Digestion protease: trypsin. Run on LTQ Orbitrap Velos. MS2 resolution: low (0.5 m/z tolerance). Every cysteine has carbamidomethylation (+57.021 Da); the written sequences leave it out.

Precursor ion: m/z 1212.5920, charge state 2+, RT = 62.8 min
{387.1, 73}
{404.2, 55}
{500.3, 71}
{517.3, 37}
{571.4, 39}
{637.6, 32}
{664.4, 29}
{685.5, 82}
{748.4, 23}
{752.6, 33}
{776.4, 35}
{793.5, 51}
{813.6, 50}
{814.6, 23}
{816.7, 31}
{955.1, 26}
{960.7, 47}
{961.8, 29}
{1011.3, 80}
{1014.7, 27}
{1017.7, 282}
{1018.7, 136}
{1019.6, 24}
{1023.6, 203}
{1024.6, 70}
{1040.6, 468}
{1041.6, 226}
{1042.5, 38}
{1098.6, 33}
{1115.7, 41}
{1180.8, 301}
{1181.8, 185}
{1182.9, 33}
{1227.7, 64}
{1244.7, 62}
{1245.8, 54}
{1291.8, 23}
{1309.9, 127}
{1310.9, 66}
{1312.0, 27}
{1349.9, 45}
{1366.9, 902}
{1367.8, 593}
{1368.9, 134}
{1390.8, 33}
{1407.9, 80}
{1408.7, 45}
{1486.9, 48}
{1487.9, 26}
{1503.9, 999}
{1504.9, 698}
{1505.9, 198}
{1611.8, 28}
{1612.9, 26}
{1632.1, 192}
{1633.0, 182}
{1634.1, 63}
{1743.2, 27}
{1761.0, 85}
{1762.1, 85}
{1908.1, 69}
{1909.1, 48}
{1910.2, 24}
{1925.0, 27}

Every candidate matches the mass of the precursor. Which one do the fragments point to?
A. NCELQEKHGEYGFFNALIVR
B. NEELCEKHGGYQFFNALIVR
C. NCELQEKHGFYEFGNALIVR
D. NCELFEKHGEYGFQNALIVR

(D)

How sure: secure
Fragment ions: 1503.9 is y13, 1366.9 is y12, 1504.9 is y13 iso1, 1367.8 is y12 iso1, 1040.6 is b8-H2O, 1180.8 is y10, 1017.7 is y9, 1632.1 is y14, 1181.8 is y10 iso1, 1633.0 is y14 iso1, 1018.7 is y9 iso1, 1309.9 is y11, 1762.1 is y15 iso1, 1761.0 is y15, 685.5 is y6, 1011.3 is y17^2, 1407.9 is b11, 387.1 is b3-NH3, 1908.1 is y16, 1310.9 is y11 iso1, 1227.7 is b10-NH3, 1244.7 is b10, 404.2 is b3, 1245.8 is b10 iso1, 793.5 is b6, 813.6 is y7, 1486.9 is y13-NH3, 1909.1 is y16 iso1, 960.7 is y8, 1349.9 is y12-NH3, 1408.7 is b11 iso1, 1115.7 is b9, 571.4 is y5, 517.3 is b4, 776.4 is b6-NH3, 1098.6 is b9-NH3, 1390.8 is b11-NH3, 752.6 is y13^2, 816.7 is y14^2, 961.8 is y8 iso1, 664.4 is b5, 1611.8 is b13, 1743.2 is y15-H2O, 1925.0 is b16, 1487.9 is y13-NH3 iso1, 1612.9 is b13 iso1, 814.6 is y7 iso1, 1291.8 is y11-H2O